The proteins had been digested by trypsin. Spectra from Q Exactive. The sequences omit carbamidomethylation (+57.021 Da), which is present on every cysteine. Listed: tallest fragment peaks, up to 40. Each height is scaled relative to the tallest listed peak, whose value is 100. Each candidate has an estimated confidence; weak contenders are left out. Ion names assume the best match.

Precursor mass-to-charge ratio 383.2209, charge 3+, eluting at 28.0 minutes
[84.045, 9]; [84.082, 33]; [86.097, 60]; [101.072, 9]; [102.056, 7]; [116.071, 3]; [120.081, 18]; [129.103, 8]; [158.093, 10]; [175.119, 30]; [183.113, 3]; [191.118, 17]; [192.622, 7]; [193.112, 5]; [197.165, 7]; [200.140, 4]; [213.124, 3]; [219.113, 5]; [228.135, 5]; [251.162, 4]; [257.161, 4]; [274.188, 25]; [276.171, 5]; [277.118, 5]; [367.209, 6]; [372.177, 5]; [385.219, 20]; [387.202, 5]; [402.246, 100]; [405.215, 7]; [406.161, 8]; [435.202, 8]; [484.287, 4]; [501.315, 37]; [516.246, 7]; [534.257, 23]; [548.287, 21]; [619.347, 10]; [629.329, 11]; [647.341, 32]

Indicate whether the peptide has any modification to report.
No, nothing to report.

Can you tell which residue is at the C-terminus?
Arginine [R].

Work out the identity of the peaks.
175.12 (y1), 274.19 (y2), 402.25 (y3), 501.32 (y4), 251.16 (y4++), 276.17 (b2), 405.22 (b3), 534.26 (b4), 647.34 (b5), 158.09 (y1-NH3), 257.16 (y2-NH3), 385.22 (y3-NH3), 193.11 (y3-NH3++), 484.29 (y4-NH3), 387.20 (b3-H2O), 516.25 (b4-H2O), 629.33 (b5-H2O), 619.35 (a5), 200.14 (int(VQ-CO)), 228.14 (int(VQ)), 277.12 (int(FE)), 372.18 (int(EEL)), 406.16 (int(FEE)), 84.05 (imm(E-H2O)), 84.08 (imm(K-NH3)), 86.10 (imm(L/I)), 101.07 (imm(Q)), 102.06 (imm(E)), 120.08 (imm(F))

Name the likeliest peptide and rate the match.
KFEELVQVR (confidence 99%)

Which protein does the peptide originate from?
Chaperone protein DnaK (dnaK, Q7N8Y4), residues 528 to 536.

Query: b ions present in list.
b2, b3, b4 and b5.